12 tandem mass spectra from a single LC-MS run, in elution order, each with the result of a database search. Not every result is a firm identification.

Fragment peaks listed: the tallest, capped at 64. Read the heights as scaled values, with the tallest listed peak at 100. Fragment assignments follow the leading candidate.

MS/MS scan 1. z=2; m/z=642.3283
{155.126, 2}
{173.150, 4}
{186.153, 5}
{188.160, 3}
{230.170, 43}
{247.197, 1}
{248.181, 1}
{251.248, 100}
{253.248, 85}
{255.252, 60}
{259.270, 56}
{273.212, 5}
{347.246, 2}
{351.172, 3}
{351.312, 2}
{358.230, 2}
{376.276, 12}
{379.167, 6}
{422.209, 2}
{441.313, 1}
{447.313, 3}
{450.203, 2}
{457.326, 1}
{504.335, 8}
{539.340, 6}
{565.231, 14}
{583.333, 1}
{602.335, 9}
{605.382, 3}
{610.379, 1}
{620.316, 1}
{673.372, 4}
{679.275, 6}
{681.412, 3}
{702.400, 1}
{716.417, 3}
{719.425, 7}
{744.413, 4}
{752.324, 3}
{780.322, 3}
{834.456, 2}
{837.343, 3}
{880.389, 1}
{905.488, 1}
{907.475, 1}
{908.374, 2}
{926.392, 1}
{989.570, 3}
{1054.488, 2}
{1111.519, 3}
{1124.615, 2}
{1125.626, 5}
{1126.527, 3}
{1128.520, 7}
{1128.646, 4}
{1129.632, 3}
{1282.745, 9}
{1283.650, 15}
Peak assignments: 230.17: cleaved tag, 351.17: a1, 376.28: y1, 379.17: b1, 422.21: a2, 447.31: y2, 450.20: b2, 504.34: y3, 565.23: b3, 605.38: y4, 679.28: b4, 702.40: y5-17, 719.43: y5, 752.32: a5, 780.32: b5, 834.46: y6, 837.34: b6, 880.39: a7, 905.49: y7, 908.37: b7, 1283.65: p
Putative peptide: [+229.1629]-C[+45.9877]ADNTGAK[+229.1629] [fairly confident]

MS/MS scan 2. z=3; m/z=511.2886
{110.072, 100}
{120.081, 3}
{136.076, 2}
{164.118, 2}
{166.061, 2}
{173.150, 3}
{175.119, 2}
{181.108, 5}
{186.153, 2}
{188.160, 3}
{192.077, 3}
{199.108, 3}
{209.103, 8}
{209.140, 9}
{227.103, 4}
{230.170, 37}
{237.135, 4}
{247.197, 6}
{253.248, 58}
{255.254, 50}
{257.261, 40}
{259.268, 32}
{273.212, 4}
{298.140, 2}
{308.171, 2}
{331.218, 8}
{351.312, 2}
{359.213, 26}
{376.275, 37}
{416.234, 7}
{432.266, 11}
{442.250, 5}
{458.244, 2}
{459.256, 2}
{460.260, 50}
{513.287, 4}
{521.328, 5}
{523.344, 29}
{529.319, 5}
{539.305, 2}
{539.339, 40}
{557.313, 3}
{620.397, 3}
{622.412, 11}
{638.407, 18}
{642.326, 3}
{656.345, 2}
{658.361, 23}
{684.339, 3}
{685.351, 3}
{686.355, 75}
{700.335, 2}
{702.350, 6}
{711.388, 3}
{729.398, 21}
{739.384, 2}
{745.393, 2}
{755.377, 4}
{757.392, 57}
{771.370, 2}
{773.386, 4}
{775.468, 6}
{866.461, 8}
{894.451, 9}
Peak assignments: -
Putative peptide: unassigned

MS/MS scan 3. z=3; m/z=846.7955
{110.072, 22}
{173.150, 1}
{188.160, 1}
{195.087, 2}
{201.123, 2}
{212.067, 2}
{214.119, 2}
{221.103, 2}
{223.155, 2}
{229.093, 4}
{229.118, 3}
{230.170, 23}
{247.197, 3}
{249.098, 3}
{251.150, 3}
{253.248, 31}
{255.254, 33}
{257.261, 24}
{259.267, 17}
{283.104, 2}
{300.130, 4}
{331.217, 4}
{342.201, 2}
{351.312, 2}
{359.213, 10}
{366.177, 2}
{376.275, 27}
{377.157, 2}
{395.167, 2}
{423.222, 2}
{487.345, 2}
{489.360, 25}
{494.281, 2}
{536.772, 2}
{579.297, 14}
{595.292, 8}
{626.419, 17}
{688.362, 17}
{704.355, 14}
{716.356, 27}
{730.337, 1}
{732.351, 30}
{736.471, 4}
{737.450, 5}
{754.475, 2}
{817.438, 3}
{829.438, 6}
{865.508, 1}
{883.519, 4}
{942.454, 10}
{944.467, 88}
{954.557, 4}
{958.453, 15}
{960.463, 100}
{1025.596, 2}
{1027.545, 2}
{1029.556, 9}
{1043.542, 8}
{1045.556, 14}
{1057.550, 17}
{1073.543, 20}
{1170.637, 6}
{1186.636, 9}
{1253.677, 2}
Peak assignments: 110.07: Imm-H, 201.12: ID-28 internal, 214.12: VN internal, 223.16: HL-28 internal, 229.09: NN internal, 229.12: ID internal, 230.17: cleaved tag, 251.15: HL internal, 300.13: NNA internal, 331.22: a1, 342.20: IDI internal, 359.21: b1, 376.28: y1, 377.16: EQH-18 internal, 395.17: EQH internal, 423.22: b5^2, 489.36: y2, 494.28: a2, 579.30: b3, 626.42: y3, 704.36: a4, 732.35: b4, 736.47: y4-18, 737.45: y4-17, 754.48: y4, 865.51: y5-18, 883.52: y5, 942.45: b6-18, 954.56: y6, 960.46: b6, 1025.60: y7, 1045.56: a7, 1073.54: b7, 1186.64: b8, 1253.68: y9
Putative peptide: [TMT6plex]-EYGH[Oxidation]IDILVNNAAEQHLK[TMT6plex] [tentative]

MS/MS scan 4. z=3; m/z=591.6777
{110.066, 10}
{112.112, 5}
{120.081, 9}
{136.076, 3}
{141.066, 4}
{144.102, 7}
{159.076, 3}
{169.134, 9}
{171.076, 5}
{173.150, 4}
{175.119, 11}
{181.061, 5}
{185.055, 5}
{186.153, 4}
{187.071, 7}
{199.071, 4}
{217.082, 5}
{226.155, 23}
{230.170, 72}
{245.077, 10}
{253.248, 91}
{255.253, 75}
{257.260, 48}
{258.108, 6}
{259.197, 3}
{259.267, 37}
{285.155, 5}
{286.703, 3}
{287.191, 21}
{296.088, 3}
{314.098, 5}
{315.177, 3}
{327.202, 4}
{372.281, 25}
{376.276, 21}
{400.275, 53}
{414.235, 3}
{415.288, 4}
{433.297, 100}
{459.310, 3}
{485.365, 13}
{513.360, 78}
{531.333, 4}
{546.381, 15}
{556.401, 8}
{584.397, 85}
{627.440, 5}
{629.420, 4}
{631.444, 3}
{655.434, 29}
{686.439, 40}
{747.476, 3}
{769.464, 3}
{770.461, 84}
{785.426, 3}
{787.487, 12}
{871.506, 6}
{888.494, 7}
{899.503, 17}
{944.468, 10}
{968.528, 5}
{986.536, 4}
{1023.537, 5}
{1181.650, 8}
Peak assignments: 141.07: GT[Dehydrated] internal, 159.08: TG internal, 187.07: AD internal, 199.07: ES-18 internal, 217.08: ES internal, 230.17: cleaved tag, 245.08: DE internal, 258.11: AAD internal, 259.20: a1, 287.19: b1, 372.28: a2, 376.28: y1, 400.28: b2, 415.29: y2-18, 433.30: y2, 485.37: a3, 513.36: b3, 546.38: y3, 556.40: a4, 584.40: b4, 627.44: a5, 629.42: y4, 655.43: b5, 686.44: y5, 770.46: b6, 787.49: y6, 871.51: a7, 899.50: b7, 968.53: b8-18, 986.54: b8
Putative peptide: [TMT6plex]-GILAADESTGT[Dehydrated]IGK[TMT6plex] [fairly confident]
Calculated mass: 1772.0086 Da | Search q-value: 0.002 | Stretches of unproven order: none

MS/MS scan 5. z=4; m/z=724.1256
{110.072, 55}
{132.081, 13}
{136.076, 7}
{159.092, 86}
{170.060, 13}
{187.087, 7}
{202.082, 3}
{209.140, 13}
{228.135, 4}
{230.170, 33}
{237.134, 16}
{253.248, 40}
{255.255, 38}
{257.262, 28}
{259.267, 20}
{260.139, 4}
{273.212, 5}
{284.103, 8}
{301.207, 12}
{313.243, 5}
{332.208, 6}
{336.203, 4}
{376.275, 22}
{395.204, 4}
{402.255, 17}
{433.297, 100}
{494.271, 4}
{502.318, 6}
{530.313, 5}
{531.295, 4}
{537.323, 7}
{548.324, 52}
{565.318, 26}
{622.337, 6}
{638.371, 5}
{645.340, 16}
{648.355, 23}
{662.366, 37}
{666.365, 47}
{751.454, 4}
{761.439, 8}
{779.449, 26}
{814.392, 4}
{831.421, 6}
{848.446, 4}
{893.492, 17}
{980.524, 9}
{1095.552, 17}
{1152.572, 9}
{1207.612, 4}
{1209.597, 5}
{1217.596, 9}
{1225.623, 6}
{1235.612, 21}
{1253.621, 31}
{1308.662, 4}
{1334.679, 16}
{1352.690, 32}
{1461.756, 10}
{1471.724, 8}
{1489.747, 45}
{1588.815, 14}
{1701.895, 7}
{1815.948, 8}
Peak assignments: 110.07: Imm-H, 136.08: Imm-Y, 159.09: Imm-W, 202.08: NS internal, 209.14: VH-28 internal, 228.14: LN internal, 230.17: cleaved tag, 237.13: VH internal, 273.21: a1, 301.21: b1, 336.20: VHV internal, 376.28: y1, 395.20: GTVH internal, 402.26: b2, 433.30: y2, 530.31: y3-18, 531.30: y3-17, 537.32: a3, 548.32: y3, 565.32: b3, 638.37: a4, 645.34: y4-17, 648.36: b4-18, 662.37: y4, 666.37: b4, 751.45: a5, 761.44: b5-18, 779.45: b5, 848.45: y5, 893.49: b6, 980.52: b7, 1095.55: b8, 1152.57: b9, 1225.62: a10, 1235.61: b10-18, 1253.62: b10, 1334.68: b11-18, 1352.69: b11, 1461.76: a12, 1471.72: b12-18, 1489.75: b12, 1588.82: b13, 1701.90: b14, 1815.95: b15
Putative peptide: [TMT6plex]-ATYTLNSDGTVHVLNETWNN[Deamidated]GK[TMT6plex] [confident]
Calculated mass: 2892.4659 Da | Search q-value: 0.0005 | Stretches of unproven order: E16-T17

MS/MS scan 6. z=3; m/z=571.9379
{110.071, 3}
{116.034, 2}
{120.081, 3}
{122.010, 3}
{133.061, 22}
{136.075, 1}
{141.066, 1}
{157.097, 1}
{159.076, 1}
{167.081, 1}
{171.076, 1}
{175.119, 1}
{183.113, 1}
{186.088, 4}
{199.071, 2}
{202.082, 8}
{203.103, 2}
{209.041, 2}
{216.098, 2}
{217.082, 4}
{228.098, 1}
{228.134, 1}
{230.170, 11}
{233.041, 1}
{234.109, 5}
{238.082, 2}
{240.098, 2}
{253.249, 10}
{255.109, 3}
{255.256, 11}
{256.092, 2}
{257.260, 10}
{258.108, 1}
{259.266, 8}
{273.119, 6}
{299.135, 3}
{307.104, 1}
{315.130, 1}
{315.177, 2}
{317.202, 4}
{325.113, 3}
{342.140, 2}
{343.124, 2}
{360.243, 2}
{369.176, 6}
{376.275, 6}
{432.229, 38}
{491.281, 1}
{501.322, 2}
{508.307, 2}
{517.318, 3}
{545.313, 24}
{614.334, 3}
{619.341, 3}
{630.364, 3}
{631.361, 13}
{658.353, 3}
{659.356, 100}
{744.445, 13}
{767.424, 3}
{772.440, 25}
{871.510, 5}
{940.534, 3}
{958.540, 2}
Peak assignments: 116.03: y1-17, 133.06: y1, 141.07: AS-18 internal, 159.08: AS internal, 186.09: NA internal, 202.08: SN internal, 203.10: TT internal, 216.10: y2-18, 217.08: y2-17, 228.13: LN internal, 230.17: cleaved tag, 234.11: y2, 255.11: SNA-18 internal, 273.12: SNA internal, 317.20: b1, 432.23: b2, 517.32: a3, 545.31: b3, 631.36: a4, 659.36: b4, 744.45: a5, 772.44: b5, 871.51: b6, 940.53: b7-18, 958.54: b7
Putative peptide: [+229.1629]-SDLNIVSNASC[+45.9877]TTN [fairly confident]

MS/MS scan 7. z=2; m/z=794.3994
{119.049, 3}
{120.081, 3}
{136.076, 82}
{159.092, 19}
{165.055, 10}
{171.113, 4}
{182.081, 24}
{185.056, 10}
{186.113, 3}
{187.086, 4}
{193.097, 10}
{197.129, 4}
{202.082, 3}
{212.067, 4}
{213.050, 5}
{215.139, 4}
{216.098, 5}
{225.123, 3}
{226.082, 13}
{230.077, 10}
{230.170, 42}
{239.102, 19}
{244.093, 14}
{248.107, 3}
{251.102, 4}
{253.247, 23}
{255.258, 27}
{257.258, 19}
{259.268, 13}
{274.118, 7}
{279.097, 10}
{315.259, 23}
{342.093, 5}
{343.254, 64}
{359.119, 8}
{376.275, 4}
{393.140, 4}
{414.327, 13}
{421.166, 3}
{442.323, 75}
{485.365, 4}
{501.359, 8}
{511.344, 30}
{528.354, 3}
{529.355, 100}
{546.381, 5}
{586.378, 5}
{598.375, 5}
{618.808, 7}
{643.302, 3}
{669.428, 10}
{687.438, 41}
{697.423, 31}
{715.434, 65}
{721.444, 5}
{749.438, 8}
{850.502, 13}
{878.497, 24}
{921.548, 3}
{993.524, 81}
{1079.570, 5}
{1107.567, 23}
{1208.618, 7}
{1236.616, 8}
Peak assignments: 136.08: Imm-Y, 159.09: Imm-W, 171.11: LG internal, 182.08: y1, 202.08: DN-28 internal, 216.10: NE-28 internal, 226.08: NE-18 internal, 230.08: DN internal, 230.17: cleaved tag, 239.10: y2, 244.09: NE internal, 251.10: YD-28 internal, 274.12: SW internal, 279.10: YD internal, 315.26: a1, 343.25: b1, 359.12: DNE internal, 393.14: YDN internal, 414.33: a2, 442.32: b2, 501.36: a3, 511.34: b3-18, 529.36: b3, 687.44: a4, 697.42: b4-18, 715.43: b4, 850.50: a5, 878.50: b5, 993.52: b6, 1079.57: a7, 1107.57: b7, 1208.62: a8, 1236.62: b8
Putative peptide: [TMT6plex]-LVSWYDNELGY [confident]
Calculated mass: 1586.7820 Da | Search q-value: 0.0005 | Peptide ends: one end was not made by the enzyme | Stretches of unproven order: none

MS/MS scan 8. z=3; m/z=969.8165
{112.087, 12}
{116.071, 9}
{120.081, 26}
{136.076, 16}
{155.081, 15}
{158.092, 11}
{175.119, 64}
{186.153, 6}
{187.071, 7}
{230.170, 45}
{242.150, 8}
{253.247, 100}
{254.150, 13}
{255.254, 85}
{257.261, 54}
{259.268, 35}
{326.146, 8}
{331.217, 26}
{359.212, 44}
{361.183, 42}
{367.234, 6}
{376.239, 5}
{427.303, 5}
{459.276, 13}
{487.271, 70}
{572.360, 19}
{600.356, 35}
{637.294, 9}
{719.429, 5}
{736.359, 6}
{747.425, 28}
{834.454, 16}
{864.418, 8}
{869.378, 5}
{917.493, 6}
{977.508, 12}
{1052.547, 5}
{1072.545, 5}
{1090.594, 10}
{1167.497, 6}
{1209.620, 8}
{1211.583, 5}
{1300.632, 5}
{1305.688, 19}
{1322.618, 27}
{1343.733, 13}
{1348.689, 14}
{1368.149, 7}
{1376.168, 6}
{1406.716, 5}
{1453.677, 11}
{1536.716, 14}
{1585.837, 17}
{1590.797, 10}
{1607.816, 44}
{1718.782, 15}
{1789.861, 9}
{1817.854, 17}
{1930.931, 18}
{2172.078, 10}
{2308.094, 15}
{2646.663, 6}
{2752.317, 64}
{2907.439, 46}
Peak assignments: 112.09: Imm-R-17, 120.08: Imm-F, 136.08: Imm-Y, 155.08: PG internal, 158.09: y1-17, 175.12: y1, 187.07: EG internal, 230.17: cleaved tag, 242.15: QI internal, 254.15: PGV internal, 331.22: a1, 359.21: b1, 361.18: y3, 367.23: PGVL internal, 459.28: a2, 487.27: b2, 572.36: a3, 600.36: b3, 637.29: y5, 719.43: a4, 736.36: y6, 747.43: b4, 834.45: b5, 864.42: y7, 917.49: b6-18, 977.51: y8, 1090.59: y9, 1322.62: b9, 1343.73: y12, 1585.84: y14, 1718.78: b13, 1789.86: a14, 1817.85: b14, 1930.93: b15, 2172.08: b17, 2308.09: y20, 2907.44: p
Putative peptide: [TMT6plex]-EQIFSTYSDNQPGVLIQVFEGER, carrying a sodium ion in place of a proton (+21.982 Da) at an undetermined site [fairly confident]

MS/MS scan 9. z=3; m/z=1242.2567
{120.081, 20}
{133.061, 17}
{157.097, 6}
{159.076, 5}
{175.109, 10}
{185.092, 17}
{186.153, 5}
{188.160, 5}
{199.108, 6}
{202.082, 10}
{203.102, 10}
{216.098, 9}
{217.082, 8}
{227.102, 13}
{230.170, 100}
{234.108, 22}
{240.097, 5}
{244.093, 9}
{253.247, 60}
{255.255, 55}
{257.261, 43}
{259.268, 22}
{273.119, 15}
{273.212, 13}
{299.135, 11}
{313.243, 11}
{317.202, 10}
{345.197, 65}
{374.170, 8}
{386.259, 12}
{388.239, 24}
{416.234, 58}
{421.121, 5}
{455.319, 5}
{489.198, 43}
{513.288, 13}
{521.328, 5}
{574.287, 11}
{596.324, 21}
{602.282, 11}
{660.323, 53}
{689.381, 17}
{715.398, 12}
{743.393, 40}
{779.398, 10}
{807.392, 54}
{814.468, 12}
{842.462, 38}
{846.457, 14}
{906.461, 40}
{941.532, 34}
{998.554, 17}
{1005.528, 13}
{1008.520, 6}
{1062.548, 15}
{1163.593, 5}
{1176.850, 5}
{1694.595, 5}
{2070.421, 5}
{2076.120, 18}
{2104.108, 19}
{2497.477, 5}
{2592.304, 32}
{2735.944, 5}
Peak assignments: 120.08: Imm-F, 133.06: y1, 216.10: y2-18, 217.08: y2-17, 230.17: cleaved tag, 234.11: y2, 273.12: SNA internal, 317.20: a1, 345.20: b1, 374.17: PEF internal, 388.24: a2, 416.23: b2, 489.20: PEFD internal, 513.29: b3, 596.32: b4-64, 602.28: PEFDI internal, 660.32: b4, 743.39: b5-64, 779.40: a5, 807.39: b5, 842.46: b6-64, 906.46: b6, 941.53: b7-64, 998.55: b8-64, 1005.53: b7, 1062.55: b8, 2104.11: b15-64, 2592.30: b19-64
Putative peptide: [+229.1629]-DAPM[+15.9949]FVVGVNENEYK[+229.1629]PEFDIISNASC[+45.9877]TTN [fairly confident]

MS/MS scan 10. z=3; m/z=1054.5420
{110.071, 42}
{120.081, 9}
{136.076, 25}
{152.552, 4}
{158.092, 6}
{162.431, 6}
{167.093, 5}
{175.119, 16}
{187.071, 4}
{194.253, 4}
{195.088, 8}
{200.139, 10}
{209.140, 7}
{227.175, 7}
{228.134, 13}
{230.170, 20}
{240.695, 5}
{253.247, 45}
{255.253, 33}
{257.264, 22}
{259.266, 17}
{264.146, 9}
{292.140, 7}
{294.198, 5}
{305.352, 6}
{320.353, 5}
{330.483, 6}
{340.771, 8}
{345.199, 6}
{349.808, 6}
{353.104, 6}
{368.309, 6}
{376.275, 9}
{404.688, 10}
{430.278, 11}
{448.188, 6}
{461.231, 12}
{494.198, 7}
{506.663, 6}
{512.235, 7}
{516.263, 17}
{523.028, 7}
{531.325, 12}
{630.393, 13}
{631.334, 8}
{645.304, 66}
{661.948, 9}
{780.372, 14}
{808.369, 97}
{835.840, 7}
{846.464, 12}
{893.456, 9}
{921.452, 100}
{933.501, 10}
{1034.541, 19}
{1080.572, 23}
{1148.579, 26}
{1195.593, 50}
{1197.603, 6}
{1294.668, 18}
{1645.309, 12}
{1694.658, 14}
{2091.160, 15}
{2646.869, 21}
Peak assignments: 110.07: Imm-H, 120.08: Imm-F, 136.08: Imm-Y, 158.09: y1-17, 167.09: GH-28 internal, 175.12: y1, 195.09: GH internal, 200.14: IN-28 internal, 227.18: LI internal, 228.13: IN internal, 230.17: cleaved tag, 292.14: PGH internal, 345.20: b1, 430.28: y4, 516.26: b3, 531.33: y5, 630.39: y6, 645.30: b4, 780.37: a5, 808.37: b5, 846.46: y8, 893.46: a6, 921.45: b6, 933.50: y9, 1034.54: b7, 1080.57: y10, 1148.58: b8, 1195.59: y11, 1294.67: y12
Putative peptide: [TMT6plex]-N[Deamidated]GNEYLINLIDSPGHVDFSSEVTAALR [confident]
Calculated mass: 3160.5880 Da | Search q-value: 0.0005 | Stretches of unproven order: G2-N3, L9-H15, S20-E21, A24-L26

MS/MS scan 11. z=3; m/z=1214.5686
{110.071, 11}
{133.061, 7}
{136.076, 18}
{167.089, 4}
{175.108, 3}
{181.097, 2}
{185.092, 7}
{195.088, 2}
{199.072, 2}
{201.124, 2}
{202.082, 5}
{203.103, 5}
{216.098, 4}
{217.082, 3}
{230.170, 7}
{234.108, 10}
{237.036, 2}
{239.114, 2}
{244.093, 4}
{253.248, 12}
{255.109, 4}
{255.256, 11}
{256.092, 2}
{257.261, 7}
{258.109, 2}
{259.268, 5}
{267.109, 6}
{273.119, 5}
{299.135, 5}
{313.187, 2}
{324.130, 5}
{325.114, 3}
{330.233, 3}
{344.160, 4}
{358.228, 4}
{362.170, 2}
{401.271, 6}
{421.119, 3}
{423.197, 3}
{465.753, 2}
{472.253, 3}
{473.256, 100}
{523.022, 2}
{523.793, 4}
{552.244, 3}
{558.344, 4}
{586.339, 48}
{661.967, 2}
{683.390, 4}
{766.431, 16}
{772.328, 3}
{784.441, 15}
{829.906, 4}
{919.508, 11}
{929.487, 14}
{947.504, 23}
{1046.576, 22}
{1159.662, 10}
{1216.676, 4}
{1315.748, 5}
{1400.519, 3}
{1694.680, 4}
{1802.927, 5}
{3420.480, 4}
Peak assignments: 110.07: Imm-H, 133.06: y1, 136.08: Imm-Y, 175.11: TT-28 internal, 185.09: TT-18 internal, 195.09: GH internal, 201.12: IS internal, 202.08: SN internal, 203.10: TT internal, 216.10: y2-18, 217.08: y2-17, 230.17: cleaved tag, 234.11: y2, 237.04: SC[+45.9877] internal, 239.11: HE-28 internal, 244.09: NE internal, 255.11: SNA-18 internal, 258.11: EQ internal, 267.11: HE internal, 273.12: SNA internal, 324.13: GHE internal, 330.23: a2, 344.16: PTY-18 internal, 358.23: b2, 362.17: PTY internal, 423.20: GHEV internal, 473.26: b3, 558.34: a4, 586.34: b4, 683.39: b5, 766.43: b6-18, 784.44: b6, 919.51: a7, 929.49: b7-18, 947.50: b7, 1046.58: b8, 1159.66: b9, 1216.68: b10, 1315.75: b11
Putative peptide: [+229.1629]-GADIPTYVIGVNEQDYGHEVADIISNASC[+45.9877]TTN [fairly confident]

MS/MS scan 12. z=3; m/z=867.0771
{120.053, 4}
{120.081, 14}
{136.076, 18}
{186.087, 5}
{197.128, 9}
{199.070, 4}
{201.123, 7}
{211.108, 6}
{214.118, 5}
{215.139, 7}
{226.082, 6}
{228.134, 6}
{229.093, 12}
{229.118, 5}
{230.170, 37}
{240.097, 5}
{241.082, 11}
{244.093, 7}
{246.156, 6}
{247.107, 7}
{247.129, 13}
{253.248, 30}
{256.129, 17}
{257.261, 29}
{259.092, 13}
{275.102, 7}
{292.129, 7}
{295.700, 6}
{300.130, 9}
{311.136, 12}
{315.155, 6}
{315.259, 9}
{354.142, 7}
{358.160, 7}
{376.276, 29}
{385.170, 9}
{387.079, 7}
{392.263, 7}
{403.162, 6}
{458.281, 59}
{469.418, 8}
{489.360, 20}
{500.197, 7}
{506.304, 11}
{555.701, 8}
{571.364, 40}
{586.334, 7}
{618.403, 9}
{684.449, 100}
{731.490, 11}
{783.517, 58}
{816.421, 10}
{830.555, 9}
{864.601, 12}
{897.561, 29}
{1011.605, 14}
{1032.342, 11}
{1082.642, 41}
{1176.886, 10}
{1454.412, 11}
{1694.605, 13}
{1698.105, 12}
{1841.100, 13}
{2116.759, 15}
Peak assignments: 136.08: Imm-Y, 186.09: NA internal, 214.12: VN internal, 229.09: NN internal, 229.12: y2-18, 230.17: cleaved tag, 241.08: EE-18 internal, 247.13: y2, 259.09: EE internal, 292.13: QY internal, 300.13: NNA internal, 315.26: a1, 358.16: y3-18, 458.28: b2, 571.36: b3, 684.45: b4, 783.52: b5, 897.56: b6, 1011.61: b7, 1082.64: b8
Putative peptide: [+229.1629]-IDILVNNAAEQYEC[+45.9877]GSVEEID [fairly confident]

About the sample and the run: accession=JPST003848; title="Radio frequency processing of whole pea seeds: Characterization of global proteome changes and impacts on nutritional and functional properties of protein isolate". The sample derives from Lathyrus oleraceus subsp. oleraceus. Sample conditions: material: seed protein isolate. Proteins were subjected to digestion with trypsin. Recorded on Q Exactive.